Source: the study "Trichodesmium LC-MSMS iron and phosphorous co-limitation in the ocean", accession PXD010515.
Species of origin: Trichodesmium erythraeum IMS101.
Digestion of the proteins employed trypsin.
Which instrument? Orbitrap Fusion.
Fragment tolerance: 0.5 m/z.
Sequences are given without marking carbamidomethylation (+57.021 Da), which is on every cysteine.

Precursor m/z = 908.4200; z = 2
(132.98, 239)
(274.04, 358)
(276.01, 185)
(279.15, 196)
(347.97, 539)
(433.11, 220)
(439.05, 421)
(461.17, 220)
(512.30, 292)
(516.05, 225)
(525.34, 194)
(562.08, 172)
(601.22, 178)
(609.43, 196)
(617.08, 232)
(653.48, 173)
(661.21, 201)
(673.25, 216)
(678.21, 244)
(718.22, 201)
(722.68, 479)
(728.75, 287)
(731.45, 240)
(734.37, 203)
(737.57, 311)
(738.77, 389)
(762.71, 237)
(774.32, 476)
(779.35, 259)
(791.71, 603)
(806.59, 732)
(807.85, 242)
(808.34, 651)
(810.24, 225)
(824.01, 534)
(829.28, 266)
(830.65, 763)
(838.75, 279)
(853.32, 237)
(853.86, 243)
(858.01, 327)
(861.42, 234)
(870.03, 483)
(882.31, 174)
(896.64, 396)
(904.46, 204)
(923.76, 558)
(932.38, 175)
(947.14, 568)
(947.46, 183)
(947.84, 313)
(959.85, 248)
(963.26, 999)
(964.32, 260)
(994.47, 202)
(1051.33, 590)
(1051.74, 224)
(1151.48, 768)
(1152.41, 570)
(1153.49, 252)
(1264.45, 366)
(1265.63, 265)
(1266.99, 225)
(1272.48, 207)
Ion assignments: 433.11 y4; 963.26 y9; 1151.48 y11; 1264.45 y12; 279.15 b2; 439.05 b3; 853.32 b7; 562.08 y5-H2O; 932.38 b8-H2O; 964.32 y9 isotope; 1152.41 y11 isotope; 1265.63 y12 isotope
Top hit: YDCLLTSPNATFSGNR, probability 90%
Modified residues: only the fixed ones
Error: -0.2 ppm
Measured neutral mass: 1814.825 Da
Stretches of unproven order: Y1-D2, T6-S7, P8-F12, S13-R16